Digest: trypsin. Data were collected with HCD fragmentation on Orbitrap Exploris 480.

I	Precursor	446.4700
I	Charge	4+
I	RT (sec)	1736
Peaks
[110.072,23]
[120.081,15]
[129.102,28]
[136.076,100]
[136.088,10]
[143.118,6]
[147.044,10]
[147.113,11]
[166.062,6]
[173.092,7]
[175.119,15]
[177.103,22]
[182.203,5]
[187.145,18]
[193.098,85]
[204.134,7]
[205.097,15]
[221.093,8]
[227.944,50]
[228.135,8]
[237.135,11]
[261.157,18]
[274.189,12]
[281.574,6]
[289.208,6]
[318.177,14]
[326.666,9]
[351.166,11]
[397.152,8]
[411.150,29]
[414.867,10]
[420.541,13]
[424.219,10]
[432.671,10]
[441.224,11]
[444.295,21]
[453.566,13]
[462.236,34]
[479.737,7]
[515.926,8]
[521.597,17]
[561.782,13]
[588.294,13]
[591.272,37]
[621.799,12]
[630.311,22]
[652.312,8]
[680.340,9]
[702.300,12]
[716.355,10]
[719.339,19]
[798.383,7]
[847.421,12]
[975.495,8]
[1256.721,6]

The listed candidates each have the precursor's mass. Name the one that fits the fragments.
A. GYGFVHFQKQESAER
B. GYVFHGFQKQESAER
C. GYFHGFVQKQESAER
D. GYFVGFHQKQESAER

A, that is, GYGFVHFQKQESAER. b and y ion matches: 14 for A, 11 for B, 10 for C and 12 for D.

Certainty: 0.99
Assigned peaks:
| m/z | ion |
|---|---|
| 110.072 | imm(H) |
| 120.081 | imm(F) |
| 136.076 | imm(Y) |
| 175.119 | y1 |
| 177.103 | int GF-CO |
| 193.098 | a2 |
| 205.097 | int GF |
| 221.093 | b2 |
| 237.135 | int VH |
| 351.166 | y6-H2O++ |
| 420.541 | y10+++ |
| 424.219 | y7++ |
| 441.224 | b11+++ |
| 453.566 | y11+++ |
| 462.236 | y4 |
| 479.737 | y8-NH3++ |
| 521.597 | y13+++ |
| 561.782 | y9++ |
| 588.294 | b10-NH3++ |
| 591.272 | y5 |
| 621.799 | y10-NH3++ |
| 630.311 | y10++ |
| 652.312 | b11-H2O++ |
| 702.300 | y6-NH3 |
| 719.339 | y6 |
| 847.421 | y7 |
| 975.495 | y8 |